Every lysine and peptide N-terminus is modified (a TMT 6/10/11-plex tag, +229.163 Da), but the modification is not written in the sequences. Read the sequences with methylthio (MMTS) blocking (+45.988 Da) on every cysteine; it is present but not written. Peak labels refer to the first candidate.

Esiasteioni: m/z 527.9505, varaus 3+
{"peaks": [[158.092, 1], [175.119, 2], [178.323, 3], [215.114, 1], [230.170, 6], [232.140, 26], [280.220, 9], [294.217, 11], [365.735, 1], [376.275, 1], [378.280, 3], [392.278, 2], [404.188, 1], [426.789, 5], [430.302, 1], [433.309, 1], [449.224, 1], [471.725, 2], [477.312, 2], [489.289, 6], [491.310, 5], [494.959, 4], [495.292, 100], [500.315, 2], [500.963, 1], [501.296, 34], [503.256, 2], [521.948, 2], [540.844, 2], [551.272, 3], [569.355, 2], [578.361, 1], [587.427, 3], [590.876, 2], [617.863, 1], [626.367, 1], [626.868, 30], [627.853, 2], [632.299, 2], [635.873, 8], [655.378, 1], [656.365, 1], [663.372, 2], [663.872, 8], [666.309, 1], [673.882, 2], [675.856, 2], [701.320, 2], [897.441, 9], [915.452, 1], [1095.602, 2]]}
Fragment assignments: 175.119 (y1); 232.140 (y2); 404.188 (y4); 503.256 (y5); 632.299 (y6); 587.427 (b1); 294.217 (b1 2+); 392.278 (b3 2+); 675.856 (b8 2+); 158.092 (y1-NH3); 215.114 (y2-NH3); 701.320 (y7-H3PO4); 897.441 (y9-H3PO4); 449.224 (y9-H3PO4 2+); 426.789 (b4-H3PO4 2+); 491.310 (b5-H3PO4 2+); 540.844 (b6-H3PO4 2+); 569.355 (b7-H3PO4 2+); 626.868 (b8-H3PO4 2+); 655.378 (b9-H3PO4 2+); 495.292 (p-H3PO4 3+); 521.948 (p-H2O 3+); 230.170 (cleaved tag)
Potential peptides:
1. KPVS[+79.9663]EVGDGR - 99%
Formula: C59[13C]8H115N16[15N]2O23P | Monoisotopic mass: 1580.8329 Da | Precursor mass error: -2.0 ppm | Intensity explained: 67% | Bond coverage: 7 of 9 | Stretches of unproven order: P2-V3, G7-D8

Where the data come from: The sample material stems from Mus musculus. Proteins were cut into peptides with trypsin. Note that the instrument was Orbitrap Fusion Lumos.